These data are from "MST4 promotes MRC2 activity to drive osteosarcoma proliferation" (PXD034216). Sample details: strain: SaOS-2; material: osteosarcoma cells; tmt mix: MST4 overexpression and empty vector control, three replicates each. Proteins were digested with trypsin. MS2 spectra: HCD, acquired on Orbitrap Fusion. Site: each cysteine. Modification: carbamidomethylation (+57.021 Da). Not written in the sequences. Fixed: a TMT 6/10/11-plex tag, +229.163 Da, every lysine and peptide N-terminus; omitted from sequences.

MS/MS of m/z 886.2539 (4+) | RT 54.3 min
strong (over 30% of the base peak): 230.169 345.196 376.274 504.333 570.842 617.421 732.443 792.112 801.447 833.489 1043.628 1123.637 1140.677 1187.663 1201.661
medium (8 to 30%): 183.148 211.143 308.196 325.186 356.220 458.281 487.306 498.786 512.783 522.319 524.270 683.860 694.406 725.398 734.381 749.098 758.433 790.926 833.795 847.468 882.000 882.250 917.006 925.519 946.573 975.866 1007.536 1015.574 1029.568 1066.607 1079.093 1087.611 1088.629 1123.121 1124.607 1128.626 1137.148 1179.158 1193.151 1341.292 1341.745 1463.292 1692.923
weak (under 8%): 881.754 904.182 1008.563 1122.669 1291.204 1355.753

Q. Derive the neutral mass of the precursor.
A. The calculation (m/z − 1.00728) × 4 returns 3540.986 Da.

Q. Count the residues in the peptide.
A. Number of residues: 27.

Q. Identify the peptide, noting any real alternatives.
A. DLPRPSEVNETILRPLNVEPPLTDLQK (confidence 99%)

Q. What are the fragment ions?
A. b19++ (1201.661); b19+++ (801.447); y8++ (570.842); y8 (1140.677); whole tag (230.169); y3 (617.421); y1 (376.274); y5 (833.489); y2 (504.333); y7 (1043.628); b8 (1123.637); b1 (345.196); y4 (732.443); b14-NH3++ (917.006); b20+++ (833.795); b24++ (1463.292); PPLTD internal (524.270); b19-NH3++ (1193.151); b11++ (734.381); b2 (458.281); b4++ (356.220); y26+++ (1066.607); parent-NH3++++ (882.000); LP-CO internal (183.148); b12++ (790.926); y6 (946.573); parent-NH3++++ isotope (882.250); b24+++ (975.866); b4-NH3 (694.406); b18+++ (758.433); b10++ (683.860); b17-NH3++ (1079.093); y7++ (522.319); b18-NH3++ (1128.626); b17++ (1087.611); PPL internal (308.196); LP internal (211.143); y2-NH3 (487.306); PLN internal (325.186); b7++ (512.783); b13++ (847.468); b14++ (925.519); b18++ (1137.148); b7-NH3 (1007.536); y8-H2O (1122.669); parent-H2O++++ (881.754)

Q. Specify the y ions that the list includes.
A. y1, y2, y3, y4, y5, y6, y7, y8 and y26.

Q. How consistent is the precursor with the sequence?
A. The calculated m/z equals 886.2553; accordingly, the error equals -1.6 ppm.

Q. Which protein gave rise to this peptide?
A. Cell division cycle 5-like protein (CDC5L, Q99459), residues 544 to 570.